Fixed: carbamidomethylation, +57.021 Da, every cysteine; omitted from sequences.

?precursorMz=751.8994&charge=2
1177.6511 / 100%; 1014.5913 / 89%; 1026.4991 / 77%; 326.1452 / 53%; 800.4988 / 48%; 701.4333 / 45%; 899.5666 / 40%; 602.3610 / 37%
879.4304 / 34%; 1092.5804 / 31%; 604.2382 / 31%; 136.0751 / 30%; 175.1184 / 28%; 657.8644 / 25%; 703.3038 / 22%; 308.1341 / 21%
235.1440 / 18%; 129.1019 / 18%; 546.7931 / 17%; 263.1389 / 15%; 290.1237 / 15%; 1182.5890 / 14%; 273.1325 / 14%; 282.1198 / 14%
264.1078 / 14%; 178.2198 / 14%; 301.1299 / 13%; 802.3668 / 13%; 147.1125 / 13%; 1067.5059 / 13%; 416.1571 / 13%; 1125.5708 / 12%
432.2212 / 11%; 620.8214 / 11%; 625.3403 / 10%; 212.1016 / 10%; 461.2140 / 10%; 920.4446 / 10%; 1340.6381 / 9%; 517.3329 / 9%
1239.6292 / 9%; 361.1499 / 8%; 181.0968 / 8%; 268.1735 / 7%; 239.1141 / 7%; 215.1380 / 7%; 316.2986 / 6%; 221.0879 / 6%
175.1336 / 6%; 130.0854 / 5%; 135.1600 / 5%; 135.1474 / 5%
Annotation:
  175.12 y1
  602.36 y6
  701.43 y7
  800.50 y8
  899.57 y9
  1014.59 y10
  1177.65 y11
  657.86 y12 2+
  326.15 b3
  604.24 b5
  703.30 b6
  802.37 b7
  308.13 b3-H2O
  1239.63 b12-H2O
  239.11 int. TH
  273.13 int. HY-CO
  301.13 int. HY
  416.16 int. HYD
  136.08 imm(Y)
Best hit: STHYDVVVGVLSAR
Conf.: 99%
Competing matches: nothing close
Modified residues: none
Bond coverage: 8 of 13
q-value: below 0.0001
Protein match: UDP-GalNAc:beta-1,3-N-acetylgalactosaminyltransferase 2 (B3GALNT2, Q8NCR0)
Organism: Homo sapiens
Neutral mass: 1501.784 Da
Order taken from the database: S1-T2, G9-A13
Probable second peptide in the scan: YGTGVFGQNEYLR, charge 2, m/z 752.36; its peaks: y7 879.43, y8 1026.50, y9 1125.57, y10 1182.59

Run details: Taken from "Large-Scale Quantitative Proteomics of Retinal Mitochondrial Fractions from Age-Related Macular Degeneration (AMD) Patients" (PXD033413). The sample originates from Homo sapiens. Sample conditions: material: retinal pigment epithelium, organelle-enriched fraction; clinical group: early AMD (Minnesota Grading System stage 2). Digested with trypsin. The measurements were made on Orbitrap Fusion Lumos.